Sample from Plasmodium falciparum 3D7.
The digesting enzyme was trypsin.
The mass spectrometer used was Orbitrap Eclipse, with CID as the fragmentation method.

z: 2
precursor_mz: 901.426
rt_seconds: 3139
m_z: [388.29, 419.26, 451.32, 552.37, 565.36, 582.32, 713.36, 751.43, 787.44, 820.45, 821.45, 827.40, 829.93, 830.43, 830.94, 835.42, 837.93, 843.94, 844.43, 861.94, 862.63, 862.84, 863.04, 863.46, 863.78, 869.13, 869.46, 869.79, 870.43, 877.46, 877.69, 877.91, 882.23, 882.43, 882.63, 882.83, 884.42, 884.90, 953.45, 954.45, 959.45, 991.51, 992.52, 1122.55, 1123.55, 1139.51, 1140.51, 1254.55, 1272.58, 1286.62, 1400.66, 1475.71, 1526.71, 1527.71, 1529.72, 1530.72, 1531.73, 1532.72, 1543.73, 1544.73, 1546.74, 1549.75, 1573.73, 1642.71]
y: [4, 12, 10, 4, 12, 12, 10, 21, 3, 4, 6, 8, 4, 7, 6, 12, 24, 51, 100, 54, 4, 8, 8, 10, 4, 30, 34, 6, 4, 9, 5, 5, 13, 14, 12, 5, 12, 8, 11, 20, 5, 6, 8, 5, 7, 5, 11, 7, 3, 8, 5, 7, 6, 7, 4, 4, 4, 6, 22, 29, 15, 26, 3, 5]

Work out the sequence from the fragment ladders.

Converting the precursor at m/z 901.426 (2+) to neutral mass gives 1800.837 Da.

Start at 19.018 (water plus a proton) and follow the y series from the C-terminus:
y1 451.32: +432.30 = K(+304.21)
y2 565.36: +114.04 = N
y(n) 751.43: +186.07 = a gap consistent with W, or A + D, or E + G
Difference between MH+ and the last y ion: 1050.41 = an unresolved gap

The b series is read from the N-terminus and starts from a proton (1.007):
b1 419.26: +418.25 = N with the terminal +304.21
b2 582.32: +163.06 = Y
b3 713.36: +131.04 = M
b4 827.40: +114.04 = N

Joining the ladders at b 827.40 and y 751.43: 224.02 = an unresolved gap

These steps get as far as (+304.21)-NYMN<gap 224.02><gap 186.07>NK(+304.21), leaving the gaps open.

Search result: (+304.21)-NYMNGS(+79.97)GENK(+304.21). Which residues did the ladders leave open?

The gap of 224.02 is GS(+79.97), calculated 224.020.
The gap of 186.07 is GE, calculated 186.064.
Its calculated mass is 1800.836 Da, and the precursor gives 1800.837.

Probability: 99%
Explained peaks: 451.32: y1+, 565.36: y2+, 751.43: y4+, 419.26: b1+, 582.32: b2+, 713.36: b3+, 827.40: b4+, 820.45: y5-H3PO4+, 991.51: y7-H3PO4+, 1122.55: y8-H3PO4+, 953.45: b6-H3PO4+, 1139.51: b8-H3PO4+, 1123.55: y8-H3PO4+ 13C